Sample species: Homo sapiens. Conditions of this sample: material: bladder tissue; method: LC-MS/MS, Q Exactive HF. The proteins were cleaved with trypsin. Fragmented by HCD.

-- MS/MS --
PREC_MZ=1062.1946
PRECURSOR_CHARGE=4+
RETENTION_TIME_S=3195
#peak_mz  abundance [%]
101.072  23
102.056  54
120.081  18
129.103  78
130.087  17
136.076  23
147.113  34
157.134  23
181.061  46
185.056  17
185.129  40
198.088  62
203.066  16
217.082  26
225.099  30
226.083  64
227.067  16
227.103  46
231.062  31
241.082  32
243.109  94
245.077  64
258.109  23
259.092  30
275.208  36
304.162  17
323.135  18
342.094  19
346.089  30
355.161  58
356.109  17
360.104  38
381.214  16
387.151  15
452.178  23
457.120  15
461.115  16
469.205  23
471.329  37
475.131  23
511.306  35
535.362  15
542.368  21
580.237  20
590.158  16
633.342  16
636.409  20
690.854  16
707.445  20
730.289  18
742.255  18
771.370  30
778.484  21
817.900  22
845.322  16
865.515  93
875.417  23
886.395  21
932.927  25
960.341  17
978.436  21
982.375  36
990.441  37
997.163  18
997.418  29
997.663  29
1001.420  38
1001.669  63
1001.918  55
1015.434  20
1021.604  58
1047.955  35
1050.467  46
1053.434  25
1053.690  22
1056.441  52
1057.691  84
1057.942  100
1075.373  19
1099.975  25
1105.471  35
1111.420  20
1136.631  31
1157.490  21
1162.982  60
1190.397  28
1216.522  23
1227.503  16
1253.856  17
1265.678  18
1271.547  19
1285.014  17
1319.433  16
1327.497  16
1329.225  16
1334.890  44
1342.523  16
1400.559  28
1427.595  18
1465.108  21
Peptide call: QNPEQSADEDAEKNEEDSEGSSDEDEDEDGVSAATFLKK via the M+1 peak
Assignment confidence: 90%
Calculated monoisotopic mass: 4243.7433 Da; Matched intensity: 48%; Measured neutral mass: 4244.749 Da (M+1 peak); Order taken from the database: Q1-N2, P3-E4, Q5-E19, G20-S21, S22-E26, G30-V31, F36-L37
Annotation: 147.113 y1; 275.208 y2; 535.362 y4; 636.409 y5; 707.445 y6; 778.484 y7; 865.515 y8; 1021.604 y10; 511.306 y10++; 1136.631 y11; 1265.678 y12; 633.342 y12++; 690.854 y13++; 978.436 y18++; 1050.467 y20++; 1334.890 y37+++; 1001.420 y37++++; 243.109 b2; 469.205 b4; 129.103 y1-H2O; 130.087 y1-NH3; 225.099 b2-H2O; 226.083 b2-NH3; 323.135 b3-NH3; 452.178 b4-NH3; 580.237 b5-NH3; 982.375 b9-NH3; 101.072 a1; 1057.691 precursor-NH3++++; 342.094 internal DED-H2O; 355.161 internal PEQ; 360.104 internal DED; 102.056 E immonium; 120.081 F immonium; 1001.669 y37++++ 13C; 1001.918 y37++++ 13C2; 1057.942 precursor-NH3++++ 13C